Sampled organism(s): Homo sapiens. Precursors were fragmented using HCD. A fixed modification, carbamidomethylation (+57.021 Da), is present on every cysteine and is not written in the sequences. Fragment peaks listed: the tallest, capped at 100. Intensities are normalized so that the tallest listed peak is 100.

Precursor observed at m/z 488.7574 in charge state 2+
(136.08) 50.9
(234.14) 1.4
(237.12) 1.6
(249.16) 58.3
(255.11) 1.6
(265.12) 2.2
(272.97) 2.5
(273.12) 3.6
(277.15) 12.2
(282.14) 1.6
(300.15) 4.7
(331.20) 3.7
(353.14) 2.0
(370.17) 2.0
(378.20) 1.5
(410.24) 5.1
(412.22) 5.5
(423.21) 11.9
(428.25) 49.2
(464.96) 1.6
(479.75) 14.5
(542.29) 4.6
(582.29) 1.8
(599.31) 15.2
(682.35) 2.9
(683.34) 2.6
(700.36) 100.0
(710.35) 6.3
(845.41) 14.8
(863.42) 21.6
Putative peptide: LYTGNPPSK
Estimated probability: 0.99
PTMs: none
Theoretical neutral mass: 975.5025 Da
Precursor mass error: -2.4 ppm
Intensity explained: 94%
Bond coverage: 7 of 8
From protein: 5'-nucleotidase (NT5E, P21589)
Location: 248-256
Species: Homo sapiens
Measured neutral mass: 975.500 Da
Interpreted peaks: 234.14 = y2; 331.20 = y3; 428.25 = y4; 542.29 = y5; 599.31 = y6; 700.36 = y7; 863.42 = y8; 277.15 = b2; 378.20 = b3; 410.24 = y4-H2O; 582.29 = y6-NH3; 682.35 = y7-H2O; 683.34 = y7-NH3; 845.41 = y8-H2O; 423.21 = y8-H2O++; 249.16 = a2; 479.75 = parent-H2O++; 237.12 = int(YT-CO); 255.11 = int(TGN-H2O); 265.12 = int(YT); 273.12 = int(TGN); 282.14 = int(PPS); 370.17 = int(TGNP); 136.08 = Y immonium